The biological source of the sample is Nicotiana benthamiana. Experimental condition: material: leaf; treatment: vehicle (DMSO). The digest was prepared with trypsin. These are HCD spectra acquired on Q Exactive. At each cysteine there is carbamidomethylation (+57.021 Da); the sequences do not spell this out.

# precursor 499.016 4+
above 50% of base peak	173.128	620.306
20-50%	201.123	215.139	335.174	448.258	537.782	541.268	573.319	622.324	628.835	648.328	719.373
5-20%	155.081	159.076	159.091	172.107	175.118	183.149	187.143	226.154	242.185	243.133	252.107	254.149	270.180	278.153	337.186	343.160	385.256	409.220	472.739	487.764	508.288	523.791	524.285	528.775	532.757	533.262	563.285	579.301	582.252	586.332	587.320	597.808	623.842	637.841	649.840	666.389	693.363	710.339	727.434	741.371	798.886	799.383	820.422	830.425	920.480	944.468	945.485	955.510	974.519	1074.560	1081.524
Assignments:
* 278.153 = y2 +MK
* 335.174 = y3 +G
* 448.258 = y4 +I
* 563.285 = y5 +D
* 620.306 = y6 +G
* 719.373 = y7 +V
* 820.422 = y8 +T
* 201.123 = b2 +SL
* 582.252 = b5 +EDH
* 710.339 = b6 +K
* 920.480 = b8 +PL
* 1074.560 = b10 +PG
* 537.782 = b10^2
* 587.320 = b11^2 +V
* 637.841 = b12^2 +T
* 528.775 = b10-18^2
* 628.835 = b12-18^2
* 173.128 = a2
* 155.081 = int. PG
* 215.139 = int. LE-28
* 226.154 = int. KP
* 243.133 = int. LE
* 254.149 = int. PGV
* 343.160 = int. GDIG
First choice: SLEDHKPLPGVTVGDIGMK, probability 99%
Cleavages seen: 12 of 18
Stretches of unproven order: S1-L2, E3-H5, P7-L8, P9-G10, M18-K19